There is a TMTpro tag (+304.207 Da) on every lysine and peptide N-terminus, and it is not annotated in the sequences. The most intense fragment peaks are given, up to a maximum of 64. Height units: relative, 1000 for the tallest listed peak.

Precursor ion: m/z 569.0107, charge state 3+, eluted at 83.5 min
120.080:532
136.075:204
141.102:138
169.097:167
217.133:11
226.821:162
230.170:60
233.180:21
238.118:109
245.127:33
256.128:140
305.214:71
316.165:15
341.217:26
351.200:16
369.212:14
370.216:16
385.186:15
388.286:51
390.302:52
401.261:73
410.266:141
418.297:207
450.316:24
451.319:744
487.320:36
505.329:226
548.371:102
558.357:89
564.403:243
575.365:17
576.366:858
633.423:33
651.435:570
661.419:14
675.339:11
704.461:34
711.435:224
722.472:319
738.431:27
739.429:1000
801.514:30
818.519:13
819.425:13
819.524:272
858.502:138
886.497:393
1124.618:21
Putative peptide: LSAYFPASLK
Match probability: 0.99
Chemical formula: C69[13C]14H131N13[15N]4O20 | Monoisotopic mass: 1704.0107 Da | Precursor error: -0.3 ppm | Matched intensity: 93% | Bond coverage: 9 of 9 | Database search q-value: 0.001 | Residues the ladder does not order: none
Identified fragments: 120.08 imm. F; 136.08 imm. Y; 141.10 int. PA-CO; 169.10 int. PA; 217.13 int. FP-CO; 238.12 int. PAS-H2O; 245.13 int. FP; 256.13 int. PAS; 305.21 whole tag; 316.17 int. FPA; 369.21 int. PASL; 390.30 a1+; 401.26 y5-H2O++; 410.27 y5++; 418.30 b1+; 451.32 y1+; 487.32 b2-H2O+; 505.33 b2+; 548.37 a3+; 558.36 b3-H2O+; 564.40 y2+; 576.37 b3+; 633.42 y3-H2O+; 651.44 y3+; 704.46 y4-H2O+; 711.44 a4+; 722.47 y4+; 739.43 b4+; 801.51 y5-H2O+; 819.52 y5+; 858.50 a5+; 886.50 b5+

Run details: The enzyme used for digestion was trypsin. MS/MS acquired on Orbitrap Fusion Lumos.